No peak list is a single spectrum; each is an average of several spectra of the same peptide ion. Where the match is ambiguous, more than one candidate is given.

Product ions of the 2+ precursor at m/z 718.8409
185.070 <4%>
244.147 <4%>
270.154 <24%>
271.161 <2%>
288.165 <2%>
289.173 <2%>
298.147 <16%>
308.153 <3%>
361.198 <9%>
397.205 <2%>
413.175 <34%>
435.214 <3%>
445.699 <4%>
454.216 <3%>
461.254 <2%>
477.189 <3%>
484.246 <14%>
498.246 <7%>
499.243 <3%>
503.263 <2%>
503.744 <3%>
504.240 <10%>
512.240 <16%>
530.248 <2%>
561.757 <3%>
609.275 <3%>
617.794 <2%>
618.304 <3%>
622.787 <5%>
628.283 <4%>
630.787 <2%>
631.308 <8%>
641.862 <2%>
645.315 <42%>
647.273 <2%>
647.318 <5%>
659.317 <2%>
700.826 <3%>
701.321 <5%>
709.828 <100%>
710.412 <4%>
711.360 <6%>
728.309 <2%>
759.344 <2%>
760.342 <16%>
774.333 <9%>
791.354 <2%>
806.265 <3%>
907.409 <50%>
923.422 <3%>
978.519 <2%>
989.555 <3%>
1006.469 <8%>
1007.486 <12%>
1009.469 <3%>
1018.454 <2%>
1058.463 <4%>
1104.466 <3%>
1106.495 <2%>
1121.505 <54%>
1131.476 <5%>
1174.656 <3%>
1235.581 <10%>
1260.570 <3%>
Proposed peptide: W[Oxidation]IDVFDFHWR
Confidence: 0.99
Lower-ranked matches: none in contention
Modified residues: oxidation on W1
Share of listed intensity explained: 71%
Bond coverage: 8 of 9
Protein match: NAD(P)H-quinone oxidoreductase chain 4, chloroplastic (ndhD, P11647)
Annotated peaks: 361.198 y2; 498.246 y3; 645.315 y4; 760.342 y5; 907.409 y6; 454.216 y6++; 1006.469 y7; 503.744 y7++; 1121.505 y8; 617.794 y9++; 530.248 b4; 628.283 y4-NH3; 445.699 y6-NH3++; 1104.466 y8-NH3; 609.275 y9-NH3++; 298.147 b2-H2O; 413.175 b3-H2O; 512.240 b4-H2O; 659.317 b5-H2O; 774.333 b6-H2O; 1058.463 b8-H2O; 622.787 b9-H2O++; 288.165 a2; 709.828 p-H2O++; 477.189 int. DVFD; 499.243 y3 13C; 618.304 y9++ 13C

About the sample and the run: This one is from Zea mays. Fragmentation: CID.